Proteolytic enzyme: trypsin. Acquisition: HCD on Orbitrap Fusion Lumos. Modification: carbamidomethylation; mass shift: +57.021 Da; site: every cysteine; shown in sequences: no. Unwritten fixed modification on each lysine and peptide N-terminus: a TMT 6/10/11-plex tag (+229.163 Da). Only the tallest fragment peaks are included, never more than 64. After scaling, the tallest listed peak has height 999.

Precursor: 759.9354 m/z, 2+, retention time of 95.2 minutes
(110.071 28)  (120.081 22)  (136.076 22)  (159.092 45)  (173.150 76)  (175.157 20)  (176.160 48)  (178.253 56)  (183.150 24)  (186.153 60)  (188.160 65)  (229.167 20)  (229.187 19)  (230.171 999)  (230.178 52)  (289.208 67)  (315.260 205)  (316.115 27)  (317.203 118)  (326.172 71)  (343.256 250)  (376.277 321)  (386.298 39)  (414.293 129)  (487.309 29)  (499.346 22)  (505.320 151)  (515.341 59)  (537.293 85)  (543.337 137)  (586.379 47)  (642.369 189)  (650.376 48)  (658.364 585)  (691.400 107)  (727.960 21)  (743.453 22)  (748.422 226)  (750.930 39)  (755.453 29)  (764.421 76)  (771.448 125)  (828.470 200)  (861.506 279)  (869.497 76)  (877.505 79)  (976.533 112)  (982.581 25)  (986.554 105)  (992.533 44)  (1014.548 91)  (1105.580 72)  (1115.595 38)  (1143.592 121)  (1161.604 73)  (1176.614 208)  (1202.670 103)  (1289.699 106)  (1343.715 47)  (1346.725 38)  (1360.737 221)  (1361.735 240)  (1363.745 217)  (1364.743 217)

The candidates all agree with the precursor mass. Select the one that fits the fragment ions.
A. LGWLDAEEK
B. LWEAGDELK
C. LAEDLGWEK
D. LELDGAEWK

Choice C, LAEDLGWEK.

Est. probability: 99%
Annotation: 159.092 = imm W, 230.171 = whole tag, 315.260 = a1, 316.115 = int AED, 343.256 = b1, 376.277 = y1, 386.298 = a2, 414.293 = b2, 487.309 = y2-H2O, 505.320 = y2, 515.341 = a3, 543.337 = b3, 658.364 = b4, 691.400 = y3, 743.453 = a5, 748.422 = y4, 750.930 = prec-H2O^2, 771.448 = b5, 828.470 = b6, 861.506 = y5, 976.533 = y6, 986.554 = a7, 1014.548 = b7, 1105.580 = y7, 1115.595 = a8, 1143.592 = b8, 1176.614 = y8